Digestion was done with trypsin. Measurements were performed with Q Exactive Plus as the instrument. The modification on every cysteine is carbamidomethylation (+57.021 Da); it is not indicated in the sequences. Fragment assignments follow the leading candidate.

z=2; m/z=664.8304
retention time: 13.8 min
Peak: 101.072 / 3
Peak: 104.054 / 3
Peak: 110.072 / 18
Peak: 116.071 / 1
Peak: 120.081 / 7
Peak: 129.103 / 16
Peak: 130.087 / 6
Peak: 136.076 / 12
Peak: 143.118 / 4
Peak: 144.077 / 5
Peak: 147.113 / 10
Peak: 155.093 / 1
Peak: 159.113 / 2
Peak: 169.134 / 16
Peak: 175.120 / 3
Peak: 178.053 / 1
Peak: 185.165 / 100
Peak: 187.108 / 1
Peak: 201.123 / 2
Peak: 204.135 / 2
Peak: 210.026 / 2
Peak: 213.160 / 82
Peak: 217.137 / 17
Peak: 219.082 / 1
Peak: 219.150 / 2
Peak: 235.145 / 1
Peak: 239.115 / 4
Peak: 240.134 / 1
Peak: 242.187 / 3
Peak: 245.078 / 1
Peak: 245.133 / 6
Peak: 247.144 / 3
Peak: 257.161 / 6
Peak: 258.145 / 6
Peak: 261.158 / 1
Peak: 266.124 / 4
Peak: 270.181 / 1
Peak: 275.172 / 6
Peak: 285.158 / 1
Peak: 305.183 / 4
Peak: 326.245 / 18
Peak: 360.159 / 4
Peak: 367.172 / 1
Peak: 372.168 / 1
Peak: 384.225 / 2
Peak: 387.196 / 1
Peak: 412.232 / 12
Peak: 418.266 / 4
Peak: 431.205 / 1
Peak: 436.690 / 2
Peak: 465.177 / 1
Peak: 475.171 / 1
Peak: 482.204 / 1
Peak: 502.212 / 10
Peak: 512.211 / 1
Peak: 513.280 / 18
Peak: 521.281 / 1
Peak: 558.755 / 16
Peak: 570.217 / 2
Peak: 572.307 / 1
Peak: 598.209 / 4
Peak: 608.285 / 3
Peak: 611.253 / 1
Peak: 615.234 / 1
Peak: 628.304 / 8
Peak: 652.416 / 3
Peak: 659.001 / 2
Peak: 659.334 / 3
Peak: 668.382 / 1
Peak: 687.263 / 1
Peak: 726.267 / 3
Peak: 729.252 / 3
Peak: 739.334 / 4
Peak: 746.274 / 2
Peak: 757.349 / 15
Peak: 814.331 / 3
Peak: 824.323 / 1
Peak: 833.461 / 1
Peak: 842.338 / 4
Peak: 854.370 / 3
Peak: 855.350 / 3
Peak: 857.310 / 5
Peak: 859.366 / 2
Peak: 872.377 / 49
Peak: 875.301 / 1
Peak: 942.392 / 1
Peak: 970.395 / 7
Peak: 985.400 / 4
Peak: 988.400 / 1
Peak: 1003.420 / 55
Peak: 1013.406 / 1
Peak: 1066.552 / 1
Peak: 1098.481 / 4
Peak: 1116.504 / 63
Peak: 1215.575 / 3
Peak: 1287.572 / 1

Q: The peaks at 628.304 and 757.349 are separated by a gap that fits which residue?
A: The interval measures 129.045 and matches glutamate (E), residue mass 129.043.

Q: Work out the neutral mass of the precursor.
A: 1327.646 Da, obtained as 2 × (m/z − 1.00728).

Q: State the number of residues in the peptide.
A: It has 11 residues.

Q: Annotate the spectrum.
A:
147.113,y1
275.172,y2
412.232,y3
513.280,y4
628.304,y5
757.349,y6
872.377,y7
436.690,y7 2+
1003.420,y8
502.212,y8 2+
1116.504,y9
558.755,y9 2+
1215.575,y10
608.285,y10 2+
213.160,b2
326.245,b3
572.307,b5
129.103,y1-H2O
130.087,y1-NH3
257.161,y2-H2O
258.145,y2-NH3
739.334,y6-H2O
854.370,y7-H2O
855.350,y7-NH3
985.400,y8-H2O
185.165,a2
217.137,int LM-CO
239.115,int TH
245.078,int DE
245.133,int LM
266.124,int HQ
360.159,int LMD
367.172,int THQ
482.204,int DTHQ
101.072,immonium Q
104.054,immonium M
110.072,immonium H

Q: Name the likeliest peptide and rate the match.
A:
1. LVLMDEDTHQK [99%]

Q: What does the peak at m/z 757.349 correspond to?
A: The peak at m/z 757.349 is assigned to y6, which represents the last 6 residues (EDTHQK), charge 1+.

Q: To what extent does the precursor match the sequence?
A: Referenced to the computed m/z of 664.8294, the error is +1.5 ppm.

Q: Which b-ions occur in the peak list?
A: b2, b3 and b5.